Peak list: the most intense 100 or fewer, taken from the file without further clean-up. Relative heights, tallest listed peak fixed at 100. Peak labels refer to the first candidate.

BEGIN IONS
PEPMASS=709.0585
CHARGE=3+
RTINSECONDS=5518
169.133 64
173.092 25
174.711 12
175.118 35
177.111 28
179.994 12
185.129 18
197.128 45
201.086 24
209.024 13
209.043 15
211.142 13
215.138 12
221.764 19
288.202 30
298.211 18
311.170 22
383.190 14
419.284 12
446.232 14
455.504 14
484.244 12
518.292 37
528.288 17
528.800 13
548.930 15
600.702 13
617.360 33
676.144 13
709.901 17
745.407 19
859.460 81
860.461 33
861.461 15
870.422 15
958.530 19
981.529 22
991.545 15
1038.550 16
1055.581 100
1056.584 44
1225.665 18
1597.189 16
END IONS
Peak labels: {"175.118": "y1 +R", "288.202": "y2 +L", "518.292": "y4 +TE", "617.360": "y5 +V", "859.460": "y7 +NQ", "958.530": "y8 +V", "1055.581": "y9 +P", "528.288": "y9++", "185.129": "b2 +LA", "298.211": "b3 +I", "1038.550": "y9-NH3", "169.133": "int. PV-CO", "197.128": "int. PV", "211.142": "int. LP", "215.138": "int. LT", "311.170": "int. PVN", "860.461": "y7 M+1", "861.461": "y7 M+2", "1056.584": "y9 M+1"}
Potential peptides: {"LAILTEC[+57.0215]VGLPVNQVTELR": "99%"}
Formula: C93H161N25O29S
Calculated monoisotopic mass: 2124.1613 Da
Backbone bonds with an ion: 9 of 18
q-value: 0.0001
Species: Nitrospira moscoviensis
Residues whose order the peaks leave open: L1-A2, L4-L10, N13-Q14, T16-E17

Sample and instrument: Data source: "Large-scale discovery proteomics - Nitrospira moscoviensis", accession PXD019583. The biological material was derived from Nitrospira moscoviensis. Sample details: run type: fraction series; strain: M-1; genome: NZ_CP011801.1; material: cells; medium: NOB mineral salts medium with nitrite; setting: membrane bioreactor, steady state; extract: soluble protein fraction, high pH reversed-phase fractionated; fraction: high pH fraction 7. The enzyme used for digestion was trypsin. Instrument for these spectra: Q Exactive.